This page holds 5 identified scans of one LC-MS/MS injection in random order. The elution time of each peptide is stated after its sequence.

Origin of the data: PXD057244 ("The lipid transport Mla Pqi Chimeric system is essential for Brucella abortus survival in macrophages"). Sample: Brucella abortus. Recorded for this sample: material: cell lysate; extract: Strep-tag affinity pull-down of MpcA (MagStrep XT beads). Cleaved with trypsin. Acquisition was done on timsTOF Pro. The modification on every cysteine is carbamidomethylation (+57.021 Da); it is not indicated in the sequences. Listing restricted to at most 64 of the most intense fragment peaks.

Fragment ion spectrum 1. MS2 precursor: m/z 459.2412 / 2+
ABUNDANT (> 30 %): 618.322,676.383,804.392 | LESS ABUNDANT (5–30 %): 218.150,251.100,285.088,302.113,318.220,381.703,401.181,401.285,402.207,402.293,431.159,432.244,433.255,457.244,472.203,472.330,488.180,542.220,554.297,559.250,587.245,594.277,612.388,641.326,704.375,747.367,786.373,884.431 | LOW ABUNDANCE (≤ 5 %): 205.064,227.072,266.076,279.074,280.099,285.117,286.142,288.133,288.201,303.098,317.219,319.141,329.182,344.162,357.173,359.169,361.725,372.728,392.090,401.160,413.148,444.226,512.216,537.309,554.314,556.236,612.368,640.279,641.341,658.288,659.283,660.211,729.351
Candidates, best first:
  LGEWDVAK | almost certain, 99%
Labelled peaks:
y7 804.392
y5 618.322
y6 747.367
internal GEWD 488.180
internal EWD 431.159
y7-H2O 786.373
internal WDV 401.181
y4 432.244
y2 218.150
y3 317.219
y6-H2O 729.351
internal EWD-H2O 413.148
internal DVA 286.142
Elution time: 26.0 minutes

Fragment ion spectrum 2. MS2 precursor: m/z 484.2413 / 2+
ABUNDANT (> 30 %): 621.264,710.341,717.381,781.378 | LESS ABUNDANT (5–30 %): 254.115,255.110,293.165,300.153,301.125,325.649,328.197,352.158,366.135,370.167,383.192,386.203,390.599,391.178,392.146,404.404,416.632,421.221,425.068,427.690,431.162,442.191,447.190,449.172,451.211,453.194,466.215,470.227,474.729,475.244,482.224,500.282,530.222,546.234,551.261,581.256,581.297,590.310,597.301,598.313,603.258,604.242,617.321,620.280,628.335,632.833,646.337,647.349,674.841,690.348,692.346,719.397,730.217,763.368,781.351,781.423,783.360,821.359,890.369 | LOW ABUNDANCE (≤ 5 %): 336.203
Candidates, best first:
  SVAEVM(+15.99)TSK | almost certain, 99%
Labelled peaks:
y7 781.378
y7-CH4SO 717.381
y6 710.341
y5 581.297
y4 482.224
y7-H2O 763.368
internal AEVM(+15.99) 447.190
Elution time: 10.0 minutes

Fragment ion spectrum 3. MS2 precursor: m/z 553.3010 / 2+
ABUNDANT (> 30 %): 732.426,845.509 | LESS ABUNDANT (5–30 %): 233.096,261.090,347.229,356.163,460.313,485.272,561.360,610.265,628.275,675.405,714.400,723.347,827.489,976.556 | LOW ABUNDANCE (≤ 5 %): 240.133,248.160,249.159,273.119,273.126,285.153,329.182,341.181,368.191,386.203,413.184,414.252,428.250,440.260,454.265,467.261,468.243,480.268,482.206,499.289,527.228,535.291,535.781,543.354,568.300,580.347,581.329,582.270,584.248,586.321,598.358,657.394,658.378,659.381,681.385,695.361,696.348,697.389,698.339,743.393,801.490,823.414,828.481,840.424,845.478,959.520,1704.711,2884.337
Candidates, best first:
  EMLGNTLVTK | almost certain, 99%
Labelled peaks:
y7 732.426
y8 845.509
y6 675.405
y5 561.360
y3 347.229
a2 233.096
b6-H2O 628.275
b3-H2O 356.163
b2 261.090
y9 976.556
y4 460.313
internal LGNT 386.203
y2 248.160
y6-H2O 657.394
b4-H2O 413.184
y9-NH3²⁺ 480.268
y8-NH3 828.481
internal NTL 329.182
y9-NH3 959.520
y8-H2O²⁺ 414.252
b8-H2O 840.424
y6-NH3 658.378
internal GNT 273.119
b5-H2O 527.228
internal NTLV 428.250
internal LGN 285.153
y5-H2O 543.354
Elution time: 27.4 minutes

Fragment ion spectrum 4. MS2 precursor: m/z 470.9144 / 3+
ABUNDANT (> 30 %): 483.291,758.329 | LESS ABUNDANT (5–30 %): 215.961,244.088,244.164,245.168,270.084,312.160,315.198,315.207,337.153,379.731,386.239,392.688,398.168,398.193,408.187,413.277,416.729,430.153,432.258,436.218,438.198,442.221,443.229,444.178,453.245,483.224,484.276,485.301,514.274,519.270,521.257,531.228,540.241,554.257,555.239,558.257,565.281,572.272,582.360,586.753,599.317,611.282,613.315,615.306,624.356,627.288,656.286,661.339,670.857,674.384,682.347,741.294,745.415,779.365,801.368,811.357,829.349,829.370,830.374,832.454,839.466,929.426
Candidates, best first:
  AEENKADAVPAAPK | almost certain, 99%
Labelled peaks:
y5 483.291
b7 758.329
b5 572.272
b8-H2O 811.357
y6 582.360
y3 315.207
y2 244.164
y9 839.466
b5-H2O 554.257
y4 386.239
a8 801.368
y10²⁺ 484.276
b4 444.178
b5-NH3 555.239
b7-NH3 741.294
y13-H2O²⁺ 661.339
b8 829.370
Elution time: 12.5 minutes

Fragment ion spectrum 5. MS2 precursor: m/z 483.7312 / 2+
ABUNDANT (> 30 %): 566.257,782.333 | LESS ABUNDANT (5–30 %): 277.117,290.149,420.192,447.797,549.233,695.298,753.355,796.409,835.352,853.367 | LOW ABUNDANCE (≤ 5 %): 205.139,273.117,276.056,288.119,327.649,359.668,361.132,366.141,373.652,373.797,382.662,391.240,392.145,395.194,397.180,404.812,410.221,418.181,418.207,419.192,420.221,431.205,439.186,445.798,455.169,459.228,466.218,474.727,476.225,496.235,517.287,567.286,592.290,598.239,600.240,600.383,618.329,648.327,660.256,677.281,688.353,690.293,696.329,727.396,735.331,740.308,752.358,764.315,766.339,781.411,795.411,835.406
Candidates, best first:
  LASEFEDR | almost certain, 99%
Labelled peaks:
y6 782.333
y4 566.257
y7 853.367
y5 695.298
internal EF 277.117
y4-NH3 549.233
y7-H2O 835.352
y2 290.149
y6-H2O 764.315
y5-H2O 677.281
precursor-H2O²⁺ 474.727
internal FED 392.145
y3 419.192
y2-NH3 273.117
y7-H2O²⁺ 418.181
y6-H2O²⁺ 382.662
internal ASE 288.119
Elution time: 17.2 minutes